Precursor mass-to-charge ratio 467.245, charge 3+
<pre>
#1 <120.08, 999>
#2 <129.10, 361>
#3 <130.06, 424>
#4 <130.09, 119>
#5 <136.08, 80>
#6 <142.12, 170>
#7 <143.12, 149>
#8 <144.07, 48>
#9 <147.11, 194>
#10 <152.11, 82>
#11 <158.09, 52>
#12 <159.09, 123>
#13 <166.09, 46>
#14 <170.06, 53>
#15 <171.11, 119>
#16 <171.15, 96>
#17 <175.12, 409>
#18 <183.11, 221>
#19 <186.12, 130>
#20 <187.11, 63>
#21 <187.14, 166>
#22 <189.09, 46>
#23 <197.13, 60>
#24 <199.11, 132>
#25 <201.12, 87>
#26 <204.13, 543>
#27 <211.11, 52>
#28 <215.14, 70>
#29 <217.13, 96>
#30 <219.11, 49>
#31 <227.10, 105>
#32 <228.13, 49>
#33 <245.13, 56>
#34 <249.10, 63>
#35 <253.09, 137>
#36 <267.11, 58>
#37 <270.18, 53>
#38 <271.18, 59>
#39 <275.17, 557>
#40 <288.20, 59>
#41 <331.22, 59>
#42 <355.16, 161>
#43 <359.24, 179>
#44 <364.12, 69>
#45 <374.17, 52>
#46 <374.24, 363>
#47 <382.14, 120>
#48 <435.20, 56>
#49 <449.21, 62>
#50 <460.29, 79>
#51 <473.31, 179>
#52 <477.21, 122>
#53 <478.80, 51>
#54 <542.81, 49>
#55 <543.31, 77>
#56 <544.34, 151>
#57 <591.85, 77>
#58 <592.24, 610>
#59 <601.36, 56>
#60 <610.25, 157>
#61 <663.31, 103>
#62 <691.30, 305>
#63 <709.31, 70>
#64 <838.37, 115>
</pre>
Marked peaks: Imm-F (120.08); b5-H2O (592.24); y3 (275.17); y2 (204.13); y4 (374.24); y1-H2O (129.10); b6-H2O (691.30); y1 (147.11); y5 (473.31); b6^2 (355.16); b5 (610.25); y6 (544.34); internal AV-CO (143.12); internal HD (253.09); y2-H2O (186.12); b4-H2O (477.21); internal EHD (382.14); internal AV (171.11); y1-NH3 (130.09); b7-H2O (838.37); a2 (201.12); b6 (709.31); internal EHD-H2O (364.12); y2-NH3 (187.11); internal EH-H2O (249.10); internal EH (267.11); internal AVV (270.18); b2-H2O (211.11); internal FA (219.11); internal VAG (228.13)
Call: EVEHDVFAVVAGK, probability 99%
Mods: none
Molecular formula: C63H98N16O20
Cleavages seen: 8 of 12
Precursor neutral mass: 1398.713 Da
Peptide ends: one end was not made by the enzyme

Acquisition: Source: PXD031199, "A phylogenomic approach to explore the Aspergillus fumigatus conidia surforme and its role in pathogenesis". Proteolysis was carried out with trypsin. Mass spectrometer used: Q Exactive HF.